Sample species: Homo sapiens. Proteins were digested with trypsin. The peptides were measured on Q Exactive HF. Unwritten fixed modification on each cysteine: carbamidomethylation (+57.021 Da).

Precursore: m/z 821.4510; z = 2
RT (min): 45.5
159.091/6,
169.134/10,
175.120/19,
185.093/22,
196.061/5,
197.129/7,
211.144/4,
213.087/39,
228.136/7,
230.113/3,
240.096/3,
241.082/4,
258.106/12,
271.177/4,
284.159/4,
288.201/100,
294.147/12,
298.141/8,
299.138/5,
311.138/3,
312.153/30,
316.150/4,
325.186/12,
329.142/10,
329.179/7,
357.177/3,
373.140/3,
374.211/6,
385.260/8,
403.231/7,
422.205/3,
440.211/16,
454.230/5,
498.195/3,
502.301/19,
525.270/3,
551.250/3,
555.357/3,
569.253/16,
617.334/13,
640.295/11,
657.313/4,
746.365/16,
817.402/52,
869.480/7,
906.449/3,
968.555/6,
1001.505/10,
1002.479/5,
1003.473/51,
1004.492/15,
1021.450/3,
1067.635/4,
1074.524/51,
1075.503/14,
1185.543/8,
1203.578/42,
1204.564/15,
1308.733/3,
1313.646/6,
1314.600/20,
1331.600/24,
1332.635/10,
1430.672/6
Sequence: GVIGTM[Oxidation]VVNAEGIPIR (confidence 0.90)
Chemical formula: C71H124N20O22S
Monoisotopic mass: 1640.8920 Da
Error: -2.8 ppm
Matched intensity: 18%
Bonds covered: 7 of 15
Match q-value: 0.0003
Organism: Homo sapiens
Measured neutral mass: 1640.887 Da
Order taken from the database: G1-M6, N9-E11, G12-I13
Interpreted peaks:
* 175.120 = y1+
* 288.201 = y2+
* 385.260 = y3+
* 555.357 = y5+
* 869.480 = y8+
* 968.555 = y9+
* 1067.635 = y10+
* 271.177 = y2-NH3+
* 1308.733 = y13-CH4SO+